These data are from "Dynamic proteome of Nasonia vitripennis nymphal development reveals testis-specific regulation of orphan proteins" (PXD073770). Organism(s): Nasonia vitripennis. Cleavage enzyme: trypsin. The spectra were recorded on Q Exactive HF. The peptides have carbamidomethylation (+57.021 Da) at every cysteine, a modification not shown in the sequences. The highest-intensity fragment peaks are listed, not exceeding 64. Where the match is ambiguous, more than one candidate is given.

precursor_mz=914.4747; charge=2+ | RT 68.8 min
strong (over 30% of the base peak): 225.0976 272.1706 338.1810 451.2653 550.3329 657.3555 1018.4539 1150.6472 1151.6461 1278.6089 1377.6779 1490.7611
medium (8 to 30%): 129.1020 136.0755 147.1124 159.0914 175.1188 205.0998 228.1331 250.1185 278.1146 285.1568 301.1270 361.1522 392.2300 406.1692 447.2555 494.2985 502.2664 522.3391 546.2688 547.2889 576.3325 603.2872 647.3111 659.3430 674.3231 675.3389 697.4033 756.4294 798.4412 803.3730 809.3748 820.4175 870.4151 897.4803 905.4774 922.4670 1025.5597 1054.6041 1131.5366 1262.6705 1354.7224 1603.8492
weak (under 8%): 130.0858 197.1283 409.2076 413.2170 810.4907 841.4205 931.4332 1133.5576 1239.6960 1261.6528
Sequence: SHLLVFLSQEAGHFDK, 0.99
PTMs: none | Calculated monoisotopic mass: 1826.9315 Da | Explained intensity: 52% | Cleavages seen: 13 of 15 | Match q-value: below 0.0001 | Order not fixed by the main ion series: S1-H2, F14-D15
What each peak is:
y1-H2O 129.1020
y1-NH3 130.0858
y1 147.1124
b2 225.0976
b3 338.1810
y3 409.2076
b4 451.2653
a5 522.3391
y4 546.2688
b5 550.3329
y5 603.2872
y6 674.3231
b6 697.4033
y7 803.3730
b7 810.4907
b15++ 841.4205
precursor-H2O++ 905.4774
y8 931.4332
y9 1018.4539
y10 1131.5366
y11 1278.6089
y12 1377.6779
y13 1490.7611
y14 1603.8492